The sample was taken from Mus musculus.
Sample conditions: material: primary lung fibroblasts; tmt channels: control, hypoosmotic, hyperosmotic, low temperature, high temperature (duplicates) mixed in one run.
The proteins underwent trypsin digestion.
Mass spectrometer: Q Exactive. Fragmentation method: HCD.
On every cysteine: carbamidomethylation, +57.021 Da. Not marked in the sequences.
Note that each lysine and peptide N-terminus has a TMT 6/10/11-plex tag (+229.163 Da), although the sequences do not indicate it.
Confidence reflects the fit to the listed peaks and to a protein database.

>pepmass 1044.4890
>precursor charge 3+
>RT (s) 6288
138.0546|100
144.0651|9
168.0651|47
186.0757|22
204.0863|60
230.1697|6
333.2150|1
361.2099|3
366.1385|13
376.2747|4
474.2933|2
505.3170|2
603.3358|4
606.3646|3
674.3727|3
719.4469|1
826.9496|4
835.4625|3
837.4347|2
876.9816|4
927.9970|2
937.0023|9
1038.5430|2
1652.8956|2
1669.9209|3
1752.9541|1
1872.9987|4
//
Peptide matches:
1. MLEAYN(HexNAc4Hex4)LTEK via the M+1 peak (good, 90%)
Explained intensity: 96%; Bond coverage: 9 of 9; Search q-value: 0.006; Species: Mus musculus; Measured neutral mass: 3130.445 Da (M+1 peak); Stretches of unproven order: none
Fragment assignments:
y1	376.2747
y2	505.3170
y3	606.3646
y4	719.4469
b1	361.2099
b2	474.2933
b3	603.3358
b4	674.3727
b5	837.4347
a1	333.2150
oxonium HexNAc fragment	138.0546
oxonium HexNAc fragment	144.0651
oxonium HexNAc-2H2O	168.0651
oxonium HexNAc-H2O	186.0757
oxonium HexNAc	204.0863
oxonium HexHexNAc	366.1385
Y0++	835.4625
Y1++	937.0023
Y2++	1038.5430
Y0	1669.9209
Y1	1872.9987
whole tag	230.1697